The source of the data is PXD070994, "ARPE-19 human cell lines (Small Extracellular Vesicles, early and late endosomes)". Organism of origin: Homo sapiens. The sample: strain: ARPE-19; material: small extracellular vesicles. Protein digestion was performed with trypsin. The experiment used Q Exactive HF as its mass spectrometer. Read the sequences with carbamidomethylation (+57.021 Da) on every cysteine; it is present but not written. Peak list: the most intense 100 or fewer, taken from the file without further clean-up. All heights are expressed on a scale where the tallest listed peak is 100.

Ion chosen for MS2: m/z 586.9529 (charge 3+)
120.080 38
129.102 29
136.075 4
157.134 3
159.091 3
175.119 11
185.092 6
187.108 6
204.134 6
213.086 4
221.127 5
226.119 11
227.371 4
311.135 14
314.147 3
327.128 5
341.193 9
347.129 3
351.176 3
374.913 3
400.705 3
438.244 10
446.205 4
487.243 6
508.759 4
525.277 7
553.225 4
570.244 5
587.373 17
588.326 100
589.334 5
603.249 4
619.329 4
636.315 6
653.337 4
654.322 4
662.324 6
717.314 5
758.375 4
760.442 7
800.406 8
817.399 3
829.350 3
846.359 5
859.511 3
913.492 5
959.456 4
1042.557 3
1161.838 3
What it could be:
* DKPDNFQ[Deamidated]LFQSPHGK: 0.85
* DKPDN[Deamidated]FQLFQSPHGK: 0.15
Modifications: deamidation on Q7; Precursor error: -0.2 ppm; Share of listed intensity explained: 45%; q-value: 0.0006; Protein's organism: Bos taurus; Order not shown by the fragments: D1-K2, P3-N5, G14-K15
Identified fragments for the leading candidate:
120.080,imm F
129.102,y1-H2O
185.092,int SP
187.108,y2-NH3
204.134,y2
213.086,int PD
226.119,b2-H2O
327.128,int PDN
341.193,y3
400.705,y7^2
438.244,y4
525.277,y5
553.225,b5-NH3
570.244,b5
636.315,y6-NH3
653.337,y6
717.314,b6
758.375,y13^2
800.406,y7
829.350,b7-NH3
846.359,b7
913.492,y8
959.456,b8